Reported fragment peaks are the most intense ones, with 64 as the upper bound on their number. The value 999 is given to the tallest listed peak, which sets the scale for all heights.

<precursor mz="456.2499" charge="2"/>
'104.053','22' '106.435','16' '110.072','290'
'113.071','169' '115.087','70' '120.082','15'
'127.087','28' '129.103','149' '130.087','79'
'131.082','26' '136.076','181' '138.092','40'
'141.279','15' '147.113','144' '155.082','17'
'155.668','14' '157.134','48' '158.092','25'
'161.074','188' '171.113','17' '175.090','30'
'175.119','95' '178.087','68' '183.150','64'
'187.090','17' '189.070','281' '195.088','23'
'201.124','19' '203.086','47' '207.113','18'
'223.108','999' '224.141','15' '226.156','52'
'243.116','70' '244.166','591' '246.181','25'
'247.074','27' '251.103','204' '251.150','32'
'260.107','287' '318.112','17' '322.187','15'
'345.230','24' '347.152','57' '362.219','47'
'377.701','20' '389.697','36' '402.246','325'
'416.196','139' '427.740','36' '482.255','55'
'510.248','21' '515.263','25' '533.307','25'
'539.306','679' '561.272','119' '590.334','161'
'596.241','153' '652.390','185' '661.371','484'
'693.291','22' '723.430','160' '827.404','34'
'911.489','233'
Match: GMALHGGLR
P(correct): 90%
Alternative assignments: none in contention
Mods: none
Matched intensity: 39%
Backbone bonds with an ion: 7 of 8
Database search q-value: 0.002
Protein match: Transketolase (tkt, P45694)
Protein positions: 420-428
Order not shown by the fragments: G7-L8
Matched peaks:
ion	m/z
immonium M	104.053
immonium H	110.072
y1-NH3	158.092
a2	161.074
y1	175.119
b2	189.070
b3	260.107
internal-ALH	322.187
y3	345.230
y7^2	362.219
y4	402.246
y8^2	427.740
a5	482.255
b5	510.248
y5	539.306
y6	652.390
y7	723.430
p	911.489

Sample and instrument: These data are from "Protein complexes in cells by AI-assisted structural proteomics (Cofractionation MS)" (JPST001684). The sample analysed here came from Bacillus subtilis subsp. subtilis str. 168. Experimental condition: strain: 168. Proteins were subjected to digestion with trypsin. Acquired on Q Exactive.